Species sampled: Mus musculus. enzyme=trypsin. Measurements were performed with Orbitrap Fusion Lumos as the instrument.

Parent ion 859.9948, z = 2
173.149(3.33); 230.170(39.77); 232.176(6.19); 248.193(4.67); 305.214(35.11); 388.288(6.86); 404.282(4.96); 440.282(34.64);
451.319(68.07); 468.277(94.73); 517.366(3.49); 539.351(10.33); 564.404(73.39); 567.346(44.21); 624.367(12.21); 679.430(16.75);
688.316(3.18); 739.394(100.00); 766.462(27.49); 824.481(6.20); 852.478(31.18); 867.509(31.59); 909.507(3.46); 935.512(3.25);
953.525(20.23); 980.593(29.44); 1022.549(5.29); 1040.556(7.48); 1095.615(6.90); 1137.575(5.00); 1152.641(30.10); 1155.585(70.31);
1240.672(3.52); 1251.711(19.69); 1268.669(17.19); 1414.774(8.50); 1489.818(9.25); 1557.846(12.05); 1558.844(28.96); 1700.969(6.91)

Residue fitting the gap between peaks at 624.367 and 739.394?
The separation is 115.027, consistent with aspartate (D) at residue mass 115.027.

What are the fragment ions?
y1 451.319, y2 564.404, y3 679.430, y4 766.462, y5 867.509, y6 980.593, y7 1095.615, y8 1152.641, y9 1251.711, b1 468.277, b2 567.346, b3 624.367, b4 739.394, b5 852.478, b6 953.525, b7 1040.556, b8 1155.585, b9 1268.669, b6-H2O 935.512, b7-H2O 1022.549, b8-H2O 1137.575, a1 440.282, a2 539.351, a5 824.481, a9 1240.672, cleaved tag 305.214

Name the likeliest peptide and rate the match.
[+304.2071]-YVGDITSDIK[+304.2071] [99%]

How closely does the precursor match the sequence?
Taking 859.9946 as the calculated m/z, the error equals +0.2 ppm.

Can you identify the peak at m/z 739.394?
m/z 739.394 is identified as b4, representing the first 4 residues (YVGD), charge 1+.

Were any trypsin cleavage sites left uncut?
Missed sites: 0.

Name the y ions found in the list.
y1, y2, y3, y4, y5, y6, y7, y8 and y9.